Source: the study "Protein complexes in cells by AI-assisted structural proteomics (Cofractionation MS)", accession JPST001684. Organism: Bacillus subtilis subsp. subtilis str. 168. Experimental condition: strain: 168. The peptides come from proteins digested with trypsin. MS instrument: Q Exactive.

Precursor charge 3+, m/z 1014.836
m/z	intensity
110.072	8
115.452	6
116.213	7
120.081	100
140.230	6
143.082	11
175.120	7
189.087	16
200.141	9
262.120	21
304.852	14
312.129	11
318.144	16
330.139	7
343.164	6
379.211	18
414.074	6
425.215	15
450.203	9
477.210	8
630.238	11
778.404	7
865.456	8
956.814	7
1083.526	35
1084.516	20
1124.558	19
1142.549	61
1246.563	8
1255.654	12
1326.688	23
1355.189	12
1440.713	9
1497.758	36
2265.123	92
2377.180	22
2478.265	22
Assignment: STFNNTIVTITDTHGNAISW[+3.9949]SSAGALGFR
Reliability: 40%
Labelled peaks:
110.072	8	H immonium
115.452	6	unknown
116.213	7	unknown
120.081	100	F immonium
140.230	6	unknown
143.082	11	unknown
175.120	7	y1
189.087	16	b2
200.141	9	unknown
262.120	21	int FN
304.852	14	unknown
312.129	11	unknown
318.144	16	b3-H2O
330.139	7	unknown
343.164	6	unknown
379.211	18	y3
414.074	6	unknown
425.215	15	unknown
450.203	9	b4
477.210	8	int TFNN
630.238	11	unknown
778.404	7	unknown
865.456	8	y9
956.814	7	unknown
1083.526	35	y21²⁺
1084.516	20	unknown
1124.558	19	y11-H2O
1142.549	61	y11
1246.563	8	unknown
1255.654	12	y12
1326.688	23	y13
1355.189	12	unknown
1440.713	9	y14
1497.758	36	y15
2265.123	92	b21
2377.180	22	unknown
2478.265	22	unknown